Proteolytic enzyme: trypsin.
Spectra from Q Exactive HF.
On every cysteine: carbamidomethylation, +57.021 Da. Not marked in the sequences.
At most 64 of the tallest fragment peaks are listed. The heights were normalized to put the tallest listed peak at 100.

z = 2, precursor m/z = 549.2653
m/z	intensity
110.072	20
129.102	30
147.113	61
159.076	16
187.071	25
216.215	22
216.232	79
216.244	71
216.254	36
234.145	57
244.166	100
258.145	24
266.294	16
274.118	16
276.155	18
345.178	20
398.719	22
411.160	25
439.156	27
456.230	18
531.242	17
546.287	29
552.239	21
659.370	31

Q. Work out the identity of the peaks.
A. y1 +K (147.113), y2 +P (244.166), y5 +SNT (546.287), y6 +L (659.370), y7^2 +H (398.719), y8^2 +D (456.230), b2 +GE (187.071), b4 +DH (439.156), b5 +L (552.239), y1-18 (129.102), a2 (159.076), a4 (411.160), Imm-H (110.072)

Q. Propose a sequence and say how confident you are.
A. GEDHLSNTPK (confidence 99%)